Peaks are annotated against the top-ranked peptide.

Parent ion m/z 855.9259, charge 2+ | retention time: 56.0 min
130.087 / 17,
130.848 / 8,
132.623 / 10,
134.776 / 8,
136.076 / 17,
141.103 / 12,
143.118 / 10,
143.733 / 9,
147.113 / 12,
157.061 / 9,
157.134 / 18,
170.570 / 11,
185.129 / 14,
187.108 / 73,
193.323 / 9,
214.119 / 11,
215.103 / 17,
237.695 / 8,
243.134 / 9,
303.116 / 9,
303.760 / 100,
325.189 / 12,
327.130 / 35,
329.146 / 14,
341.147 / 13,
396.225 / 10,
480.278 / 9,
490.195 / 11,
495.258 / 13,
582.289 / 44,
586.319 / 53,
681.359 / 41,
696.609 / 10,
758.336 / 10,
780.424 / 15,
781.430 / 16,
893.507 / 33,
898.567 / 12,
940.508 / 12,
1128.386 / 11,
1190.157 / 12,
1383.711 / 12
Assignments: y1 (147.113); y4 (495.258); y5 (582.289); y6 (681.359); y7 (780.424); y8 (893.507); b2 (215.103); b3 (329.146); y1-NH3 (130.087); a2 (187.108); NPD internal (327.130); PDNY internal (490.195); Imm-Y (136.076)
Interpretation: DVNPDNYLVVSANYK, 0.99
Modified residues: none
Formula: C76H115N19O26
Calculated mass: 1709.8261 Da
Precursor error: +6.5 ppm
Bond coverage: 8 of 14
Protein's organism: Equus caballus
Precursor neutral mass: 1709.837 Da

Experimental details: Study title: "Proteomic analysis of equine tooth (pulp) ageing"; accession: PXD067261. Material from Equus caballus was analysed. Proteolysis: trypsin. Instrument for these spectra: Q Exactive HF.